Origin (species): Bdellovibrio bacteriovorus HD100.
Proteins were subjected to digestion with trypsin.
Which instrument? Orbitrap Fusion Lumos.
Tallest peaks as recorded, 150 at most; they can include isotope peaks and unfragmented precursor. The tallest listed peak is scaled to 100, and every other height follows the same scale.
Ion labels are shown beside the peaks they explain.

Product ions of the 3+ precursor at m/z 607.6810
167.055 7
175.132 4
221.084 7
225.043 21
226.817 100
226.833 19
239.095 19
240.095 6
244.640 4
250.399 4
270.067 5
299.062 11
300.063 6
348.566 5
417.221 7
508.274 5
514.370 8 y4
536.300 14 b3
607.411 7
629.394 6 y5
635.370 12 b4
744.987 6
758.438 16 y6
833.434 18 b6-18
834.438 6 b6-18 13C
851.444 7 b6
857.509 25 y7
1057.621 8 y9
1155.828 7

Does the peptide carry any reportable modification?
Yes. Modification list: a TMTpro tag on the N-terminus.

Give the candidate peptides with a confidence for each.
[TMTpro]-GSSVESIVEDILIR
Assignment confidence: near certain, 99%
Alternatives: none found

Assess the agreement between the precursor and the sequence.
Theoretical m/z 607.6811; mass error -0.2 ppm.

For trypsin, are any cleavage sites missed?
Zero.